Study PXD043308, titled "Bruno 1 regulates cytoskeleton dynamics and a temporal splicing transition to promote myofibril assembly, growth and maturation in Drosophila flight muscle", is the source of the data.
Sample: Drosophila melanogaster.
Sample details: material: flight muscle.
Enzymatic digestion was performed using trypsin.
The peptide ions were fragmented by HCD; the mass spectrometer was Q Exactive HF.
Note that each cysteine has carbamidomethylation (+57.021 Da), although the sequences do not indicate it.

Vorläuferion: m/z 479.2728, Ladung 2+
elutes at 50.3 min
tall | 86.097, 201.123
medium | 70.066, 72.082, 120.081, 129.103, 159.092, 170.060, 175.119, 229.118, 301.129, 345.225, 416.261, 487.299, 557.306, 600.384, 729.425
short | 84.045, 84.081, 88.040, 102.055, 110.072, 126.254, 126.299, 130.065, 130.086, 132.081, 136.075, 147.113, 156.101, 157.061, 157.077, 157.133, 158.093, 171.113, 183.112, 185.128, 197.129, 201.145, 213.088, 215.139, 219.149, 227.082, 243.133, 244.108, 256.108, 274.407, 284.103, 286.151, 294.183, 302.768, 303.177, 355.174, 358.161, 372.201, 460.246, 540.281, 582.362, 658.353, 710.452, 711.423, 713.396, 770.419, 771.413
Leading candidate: DLELALQR (very high, 99%)
Mods: none; Formula: C41H72N12O14; Precursor mass error: +2.0 ppm; Intensity explained: 56%; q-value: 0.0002; Protein's organism: Drosophila melanogaster
Peaks accounted for:
| m/z | ion |
|---|---|
| 201.12 | a2 |
| 86.10 | imm L/I |
| 600.38 | y5 |
| 487.30 | y4 |
| 229.12 | b2 |
| 729.43 | y6 |
| 175.12 | y1 |
| 416.26 | y3 |
| 358.16 | b3 |
| 303.18 | y2 |
| 286.15 | y2-NH3 |
| 102.06 | imm E |
| 84.05 | imm E-H2O |
| 215.14 | internal LE-CO |
| 243.13 | internal LE |
| 157.13 | internal LA-CO |
| 185.13 | internal LA |
| 88.04 | a1 |
| 158.09 | y1-NH3 |